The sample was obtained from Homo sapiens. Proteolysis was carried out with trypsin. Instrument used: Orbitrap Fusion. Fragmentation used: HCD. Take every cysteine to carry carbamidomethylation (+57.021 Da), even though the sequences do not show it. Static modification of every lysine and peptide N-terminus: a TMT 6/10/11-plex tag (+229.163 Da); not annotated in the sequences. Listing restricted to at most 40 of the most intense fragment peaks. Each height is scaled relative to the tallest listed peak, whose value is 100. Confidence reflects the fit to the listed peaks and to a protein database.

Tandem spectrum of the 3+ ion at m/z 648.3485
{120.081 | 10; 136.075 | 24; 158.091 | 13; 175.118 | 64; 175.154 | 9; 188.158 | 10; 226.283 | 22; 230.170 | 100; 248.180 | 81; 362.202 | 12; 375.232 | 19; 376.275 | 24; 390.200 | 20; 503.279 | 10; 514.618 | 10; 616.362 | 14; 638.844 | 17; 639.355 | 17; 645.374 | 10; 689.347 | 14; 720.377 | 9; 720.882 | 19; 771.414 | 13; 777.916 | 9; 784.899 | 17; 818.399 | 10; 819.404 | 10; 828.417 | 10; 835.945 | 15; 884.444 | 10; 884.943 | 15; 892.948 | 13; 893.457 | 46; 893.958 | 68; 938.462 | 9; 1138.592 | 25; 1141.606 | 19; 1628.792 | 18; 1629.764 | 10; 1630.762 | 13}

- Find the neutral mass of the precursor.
  The expression (m/z − 1.00728) × 3 evaluates to 1942.024 Da.

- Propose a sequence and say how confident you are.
  CIGEETKYESIR [very strong, 99%]

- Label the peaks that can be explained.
  175.118 [y1 +R] | 375.232 [y3 +SI] | 720.882 [y10++] | 390.200 [b1 +C] | 503.279 [b2 +I] | 689.347 [b4 +GE] | 818.399 [b5 +E] | 638.844 [b7++ +TK] | 720.377 [b8++ +Y] | 784.899 [b9++ +E] | 828.417 [b10++ +S] | 884.943 [b11++ +I] | 158.091 [y1-NH3] | 819.404 [b10-H2O++] | 362.202 [a1] | 136.075 [imm(Y)] | 230.170 [intact tag]

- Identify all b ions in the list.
  b1, b2, b4, b5, b7, b8, b9, b10 and b11.

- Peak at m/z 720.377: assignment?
  m/z 720.377 represents b8++, namely the first 8 residues (CIGEETKY), charge 2+.

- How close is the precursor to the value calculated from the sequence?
  A theoretical m/z of 648.3485 puts the error at +0.1 ppm.

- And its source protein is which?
  Sorting nexin-14 (SNX14, Q9Y5W7), residues 890 to 901.